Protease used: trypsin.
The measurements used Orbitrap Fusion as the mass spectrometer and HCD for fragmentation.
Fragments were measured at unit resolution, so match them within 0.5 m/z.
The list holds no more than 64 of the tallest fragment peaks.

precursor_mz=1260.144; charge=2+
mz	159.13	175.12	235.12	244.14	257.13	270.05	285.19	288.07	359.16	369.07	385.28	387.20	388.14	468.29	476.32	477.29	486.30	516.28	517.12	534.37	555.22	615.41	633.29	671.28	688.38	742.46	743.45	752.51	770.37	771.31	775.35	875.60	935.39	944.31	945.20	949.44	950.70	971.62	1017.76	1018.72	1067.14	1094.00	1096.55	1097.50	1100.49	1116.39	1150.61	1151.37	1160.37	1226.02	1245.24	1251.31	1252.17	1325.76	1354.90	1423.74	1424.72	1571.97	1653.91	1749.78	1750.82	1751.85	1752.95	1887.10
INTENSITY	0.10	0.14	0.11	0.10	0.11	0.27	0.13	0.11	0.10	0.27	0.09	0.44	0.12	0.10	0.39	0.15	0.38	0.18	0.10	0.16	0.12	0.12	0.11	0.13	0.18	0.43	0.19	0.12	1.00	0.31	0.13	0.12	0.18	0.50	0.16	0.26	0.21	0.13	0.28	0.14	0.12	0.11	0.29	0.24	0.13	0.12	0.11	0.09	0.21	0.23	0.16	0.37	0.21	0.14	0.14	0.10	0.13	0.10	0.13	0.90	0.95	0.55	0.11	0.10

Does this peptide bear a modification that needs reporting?
No modifications to list.

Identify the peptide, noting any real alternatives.
VTSVVFHPSQELVFSSSPDSTIR
Match probability: 0.99

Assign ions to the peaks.
175.12 y1; 270.05 b3-H2O; 288.07 b3 or y2; 359.16 a4; 369.07 b4-H2O; 387.20 b4; 388.14 b4 iso1; 468.29 b5-H2O; 476.32 y4; 477.29 y4 iso1; 486.30 b5; 615.41 b6-H2O; 633.29 b6; 671.28 y6-NH3; 688.38 y6; 742.46 a7; 752.51 b7-H2O; 770.37 b7; 771.31 b7 iso1; 775.35 y7; 875.60 y16++; 944.31 y17++; 949.44 y9; 1017.76 y18++; 1067.14 y19++; 1096.55 y10; 1097.50 y10 iso1; 1160.37 y21++; 1251.31 precursor-H2O++; 1423.74 b13; 1749.78 y16; 1750.82 y16 iso1